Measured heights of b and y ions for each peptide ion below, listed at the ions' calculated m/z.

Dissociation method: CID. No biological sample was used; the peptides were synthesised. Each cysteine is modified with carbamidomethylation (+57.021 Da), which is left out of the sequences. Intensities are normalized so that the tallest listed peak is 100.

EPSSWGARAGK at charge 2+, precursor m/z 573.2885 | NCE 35
204.134 ... 3 y2
227.103 ... 2 b2
275.171 ... 6 y3
373.209 ... 6 y7++
401.167 ... 2 b4
416.725 ... 4 y8++
431.272 ... 11 y4
436.206 ... 2 b8++
460.241 ... 21 y9++
500.236 ... 4 b10++
502.310 ... 7 y5
508.767 ... 100 y10++
559.331 ... 37 y6
587.246 ... 3 b5
745.410 ... 11 y7
832.442 ... 6 y8
871.406 ... 34 b8
919.474 ... 4 y9
942.443 ... 2 b9
999.464 ... 8 b10
1016.527 ... 1 y10

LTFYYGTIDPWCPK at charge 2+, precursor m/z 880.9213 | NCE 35
362.207 ... 3 b3
404.196 ... 17 y3
458.223 ... 1 y7++
508.747 ... 2 y8++
525.271 ... 7 b4
590.276 ... 5 y4
618.790 ... 8 y10++
687.328 ... 68 y5
688.334 ... 48 b5
700.321 ... 8 y11++
745.356 ... 15 b6
773.855 ... 12 y12++
802.355 ... 100 y6
824.379 ... 9 y13++
846.403 ... 14 b7
915.439 ... 24 y7
959.487 ... 30 b8
1016.487 ... 18 y8
1073.508 ... 62 y9
1074.514 ... 80 b9
1171.567 ... 1 b10
1236.572 ... 27 y10
1357.646 ... 12 b11
1399.635 ... 7 y11
1517.677 ... 33 b12
1546.703 ... 3 y12

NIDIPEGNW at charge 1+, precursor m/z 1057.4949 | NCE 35
456.245 ... 1 b4
602.257 ... 100 y5
715.341 ... 5 y6
830.368 ... 2 y7
853.405 ... 5 b8

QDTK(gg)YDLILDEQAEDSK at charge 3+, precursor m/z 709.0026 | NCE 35
234.145 ... 11 y2
239.611 ... 1 y4++
244.093 ... 2 b2
345.140 ... 1 b3
349.172 ... 24 y3
403.680 ... 2 y7++
433.188 ... 2 b6++
461.193 ... 6 y8++
478.214 ... 32 y4
489.730 ... 14 b7++
517.735 ... 29 y9++
546.272 ... 57 b8++
549.251 ... 41 y5
574.278 ... 12 y10++
587.278 ... 3 b4
602.814 ... 26 b9++
630.820 ... 6 y11++
660.328 ... 35 b10++
677.310 ... 29 y6
688.333 ... 6 y12++
724.849 ... 8 b11++
750.342 ... 6 b5
769.865 ... 3 y13++
788.878 ... 15 b12++
806.353 ... 31 y7
824.397 ... 12 b13++
865.369 ... 5 b6
888.918 ... 13 b14++
890.934 ... 3 y14++
921.380 ... 100 y8
941.457 ... 11 y15++
946.431 ... 25 b15++
978.453 ... 15 b7
989.947 ... 17 b16++
998.971 ... 2 y16++
1034.464 ... 72 y9
1091.537 ... 21 b8
1147.548 ... 6 y10
1204.621 ... 2 b9
1319.648 ... 1 b10

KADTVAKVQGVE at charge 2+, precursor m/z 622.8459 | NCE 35
200.139 ... 7 b2
247.129 ... 6 y2
304.150 ... 4 y3
315.166 ... 29 b3
365.708 ... 1 y7++
407.245 ... 5 b8++
415.243 ... 7 y8++
416.214 ... 10 b4
432.209 ... 21 y4
465.766 ... 1 y9++
471.274 ... 24 b9++
499.785 ... 19 b10++
515.282 ... 60 b5
523.280 ... 3 y10++
531.277 ... 28 y5
549.319 ... 77 b11++
558.798 ... 21 y11++
586.320 ... 71 b6
659.372 ... 37 y6
714.414 ... 37 b7
730.409 ... 100 y7
813.483 ... 48 b8
829.478 ... 32 y8
930.525 ... 51 y9
941.541 ... 33 b9
998.563 ... 8 b10
1045.552 ... 41 y10
1097.631 ... 7 b11
1116.589 ... 51 y11